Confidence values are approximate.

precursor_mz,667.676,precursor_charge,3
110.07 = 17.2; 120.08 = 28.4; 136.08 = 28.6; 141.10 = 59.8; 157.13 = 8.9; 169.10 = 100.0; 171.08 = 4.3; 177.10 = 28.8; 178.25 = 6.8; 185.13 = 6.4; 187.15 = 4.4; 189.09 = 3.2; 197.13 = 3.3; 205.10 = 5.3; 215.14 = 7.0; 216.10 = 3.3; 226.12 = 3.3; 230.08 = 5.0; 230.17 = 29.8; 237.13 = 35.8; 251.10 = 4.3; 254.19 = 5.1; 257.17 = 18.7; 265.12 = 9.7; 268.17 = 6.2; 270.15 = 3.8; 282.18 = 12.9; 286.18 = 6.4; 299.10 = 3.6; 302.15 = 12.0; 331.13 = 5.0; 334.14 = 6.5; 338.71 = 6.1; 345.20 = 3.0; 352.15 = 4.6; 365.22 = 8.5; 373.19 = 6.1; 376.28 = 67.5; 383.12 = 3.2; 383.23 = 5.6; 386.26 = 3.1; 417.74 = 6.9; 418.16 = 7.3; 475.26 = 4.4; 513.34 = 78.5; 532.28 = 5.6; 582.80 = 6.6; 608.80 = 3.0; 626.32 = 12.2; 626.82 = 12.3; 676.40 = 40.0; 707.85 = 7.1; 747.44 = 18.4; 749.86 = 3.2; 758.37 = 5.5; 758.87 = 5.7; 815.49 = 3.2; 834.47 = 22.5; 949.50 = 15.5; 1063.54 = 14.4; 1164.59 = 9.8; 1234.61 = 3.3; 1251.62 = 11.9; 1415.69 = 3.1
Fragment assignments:
  376.28 y1 +K[TMT6plex]
  513.34 y2 +H
  257.17 y2++
  676.40 y3 +Y
  338.71 y3++
  747.44 y4 +A
  834.47 y5 +S
  417.74 y5++
  949.50 y6 +D
  475.26 y6++
  1063.54 y7 +N
  532.28 y7++
  1164.59 y8 +T
  582.80 y8++
  1251.62 y9 +S
  626.32 y9++
  707.85 y10++ +Y
  758.37 y11++ +T
  205.10 b2 +GF
  302.15 b3 +P
  373.19 b4 +A
  1234.61 y9-NH3
  749.86 y11-NH3++
  177.10 a2
  345.20 a4
  141.10 int(PA-CO)
  157.13 int(AI-CO)
  169.10 int(PA)
  171.08 int(ST-H2O)
  185.13 int(AI)
  187.15 int(IT-CO)
  189.09 int(ST)
  197.13 int(IT-H2O)
  215.14 int(IT)
  216.10 int(TN)
  230.08 int(ND)
  237.13 int(TY-CO)
  251.10 int(YS)
  265.12 int(TY)
  268.17 int(AIT-H2O)
  282.18 int(PAI)
  286.18 int(AIT)
  331.13 int(TND)
  334.14 int(TYS-H2O)
  352.15 int(TYS)
  383.23 int(PAIT)
  418.16 int(STND)
  110.07 immonium H
  120.08 immonium F
  136.08 immonium Y
  230.17 cleaved tag
  626.82 y9++ isotope
  758.87 y11++ isotope
Hits: {"GFPAITYSTNDSAYHK[TMT6plex]": "99%"}
PTMs: a TMT 6/10/11-plex tag on K16
Formula: C88[13C]4H134N21[15N]O28
Calculated monoisotopic mass: 1999.9842 Da
Explained intensity: 95%
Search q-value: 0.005
Precursor neutral mass: 2000.006 Da
Order taken from the database: G1-F2

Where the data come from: Origin (species): Desulfitobacterium hafniense DCB-2. Proteins were proteolysed with trypsin. How were the spectra acquired? On Orbitrap Fusion Lumos, using HCD.